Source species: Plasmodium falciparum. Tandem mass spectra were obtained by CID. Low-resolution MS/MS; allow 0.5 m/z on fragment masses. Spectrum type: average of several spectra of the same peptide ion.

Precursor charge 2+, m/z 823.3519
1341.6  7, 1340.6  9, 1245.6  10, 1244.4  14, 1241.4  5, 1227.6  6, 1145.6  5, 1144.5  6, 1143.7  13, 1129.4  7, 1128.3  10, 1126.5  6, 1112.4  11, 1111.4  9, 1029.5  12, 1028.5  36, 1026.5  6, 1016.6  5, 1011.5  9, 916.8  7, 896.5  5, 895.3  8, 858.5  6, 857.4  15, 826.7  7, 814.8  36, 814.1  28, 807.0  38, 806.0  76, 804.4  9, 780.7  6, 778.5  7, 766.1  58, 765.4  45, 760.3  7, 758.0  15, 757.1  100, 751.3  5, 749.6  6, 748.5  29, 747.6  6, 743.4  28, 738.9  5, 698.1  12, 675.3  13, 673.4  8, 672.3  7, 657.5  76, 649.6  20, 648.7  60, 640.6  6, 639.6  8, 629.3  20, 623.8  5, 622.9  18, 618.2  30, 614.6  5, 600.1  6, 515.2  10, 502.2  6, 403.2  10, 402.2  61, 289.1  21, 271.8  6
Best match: FSST(ph)DGNNNNIINR
Estimated probability: 35%
Other possibilities: FSS(ph)TDGNNNNIINR (confidence 30%); FS(ph)STDGNNNNIINR (confidence 30%)
The fragments leave the site open.
Matched peaks for the leading candidate: y2 = 289.1, y3 = 402.2, y3 iso1 = 403.2, y4 = 515.2, b5-H2O = 600.1, b5 = 618.2, y5 = 629.3, y12-H3PO4++ = 657.5, b6 = 675.3, y6 = 743.4, precursor-H2O++ = 814.1, y7 = 857.4, y7 iso1 = 858.5, y9-NH3 = 1011.5, y9 = 1028.5, y9 iso1 = 1029.5, y10-NH3 = 1126.5, y10 = 1143.7, y10 iso1 = 1144.5, b11 = 1244.4, b11 iso1 = 1245.6, b12-NH3 = 1340.6, b12-NH3 iso1 = 1341.6